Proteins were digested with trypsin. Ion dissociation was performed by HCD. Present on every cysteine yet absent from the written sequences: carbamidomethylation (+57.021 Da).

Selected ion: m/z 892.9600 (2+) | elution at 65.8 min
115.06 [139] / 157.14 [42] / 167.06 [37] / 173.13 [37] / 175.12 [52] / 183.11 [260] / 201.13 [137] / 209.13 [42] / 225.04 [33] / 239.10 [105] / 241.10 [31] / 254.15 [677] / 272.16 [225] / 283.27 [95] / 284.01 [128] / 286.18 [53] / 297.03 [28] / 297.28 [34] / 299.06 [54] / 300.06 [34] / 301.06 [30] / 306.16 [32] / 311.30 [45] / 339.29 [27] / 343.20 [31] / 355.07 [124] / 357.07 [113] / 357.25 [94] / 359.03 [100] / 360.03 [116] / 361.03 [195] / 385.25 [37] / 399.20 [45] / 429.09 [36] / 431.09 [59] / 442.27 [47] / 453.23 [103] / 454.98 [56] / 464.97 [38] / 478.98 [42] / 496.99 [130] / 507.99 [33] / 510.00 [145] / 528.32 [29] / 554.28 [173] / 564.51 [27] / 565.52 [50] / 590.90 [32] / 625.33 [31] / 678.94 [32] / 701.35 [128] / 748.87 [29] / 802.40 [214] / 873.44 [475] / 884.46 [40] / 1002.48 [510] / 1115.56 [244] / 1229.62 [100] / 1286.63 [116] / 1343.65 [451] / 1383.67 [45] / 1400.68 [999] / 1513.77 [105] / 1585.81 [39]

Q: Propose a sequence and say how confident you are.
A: VTALGGGNLEATFTFMR - 0.99

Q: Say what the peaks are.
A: a2 = 173.13, y1 = 175.12, b2-H2O = 183.11, b2 = 201.13, b3-H2O = 254.15, b3 = 272.16, TAL internal = 286.18, y2 = 306.16, TALG internal = 343.20, a4 = 357.25, b4 = 385.25, b5 = 442.27, y3 = 453.23, y4 = 554.28, y5 = 701.35, y14-NH3^2 = 748.87, y6 = 802.40, y7 = 873.44, parent-NH3^2 = 884.46, y8 = 1002.48, y9 = 1115.56, y10 = 1229.62, y11 = 1286.63, y12 = 1343.65, y13-NH3 = 1383.67, y13 = 1400.68, y14 = 1513.77

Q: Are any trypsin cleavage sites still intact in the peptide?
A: No missed sites.